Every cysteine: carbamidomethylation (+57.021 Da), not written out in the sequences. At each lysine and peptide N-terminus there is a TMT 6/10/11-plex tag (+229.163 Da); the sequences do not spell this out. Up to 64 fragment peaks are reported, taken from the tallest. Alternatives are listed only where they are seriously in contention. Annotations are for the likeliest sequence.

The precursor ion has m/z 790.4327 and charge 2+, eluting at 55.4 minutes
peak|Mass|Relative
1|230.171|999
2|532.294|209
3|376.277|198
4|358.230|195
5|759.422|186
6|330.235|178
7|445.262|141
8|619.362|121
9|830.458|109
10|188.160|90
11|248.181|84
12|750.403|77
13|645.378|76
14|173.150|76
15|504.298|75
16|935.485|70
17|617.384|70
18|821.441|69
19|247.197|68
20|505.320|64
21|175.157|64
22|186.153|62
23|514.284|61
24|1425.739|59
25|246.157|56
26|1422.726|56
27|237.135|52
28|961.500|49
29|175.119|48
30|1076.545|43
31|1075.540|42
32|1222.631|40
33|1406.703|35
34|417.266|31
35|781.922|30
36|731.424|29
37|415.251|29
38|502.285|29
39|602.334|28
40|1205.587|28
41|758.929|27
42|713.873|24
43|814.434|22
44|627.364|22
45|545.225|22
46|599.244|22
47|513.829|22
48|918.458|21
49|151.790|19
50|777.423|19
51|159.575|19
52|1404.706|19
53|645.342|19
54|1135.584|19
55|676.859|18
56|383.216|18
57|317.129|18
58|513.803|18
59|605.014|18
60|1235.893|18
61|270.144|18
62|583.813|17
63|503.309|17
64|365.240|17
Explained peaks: 376.277 y1 +K, 505.320 y2 +E, 619.362 y3 +N, 750.403 y4 +M, 821.441 y5 +A, 935.485 y6 +N, 1222.631 y9 +SSI, 358.230 b1 +Q, 445.262 b2 +S, 532.294 b3 +S, 645.378 b4 +I, 759.422 b5 +N, 830.458 b6 +A, 961.500 b7 +M, 1075.540 b8 +N, 602.334 y3-17, 918.458 y6-17, 514.284 b3-18, 627.364 b4-18, 330.235 a1, 417.266 a2, 504.298 a3, 617.384 a4, 731.424 a5, 781.922 p-17^2, 317.129 int(NAM), 230.171 cleaved tag, 1076.545 b8 13C
Rank 1: QSSINAMNEK
P(correct): 99%
Theoretical neutral mass: 1578.8441 Da | Error: +4.2 ppm | Matched intensity: 72% | From protein: Dystonin (Dst, Q91ZU6) | Protein positions: 4142-4151 | Organism: Mus musculus | Precursor neutral mass: 1578.851 Da | Residues whose order the peaks leave open: none

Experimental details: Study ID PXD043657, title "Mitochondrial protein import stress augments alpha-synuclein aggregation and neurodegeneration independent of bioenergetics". Sample species: Mus musculus. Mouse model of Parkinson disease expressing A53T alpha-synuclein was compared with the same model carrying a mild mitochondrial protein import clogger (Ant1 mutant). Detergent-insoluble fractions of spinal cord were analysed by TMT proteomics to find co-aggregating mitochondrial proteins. Experimental condition: material: spinal cord, Triton X-100 insoluble fraction; extract: 0.5% Triton X-100 insoluble fraction. Enzyme used for proteolysis: trypsin. The measurements were made on Orbitrap Fusion Lumos.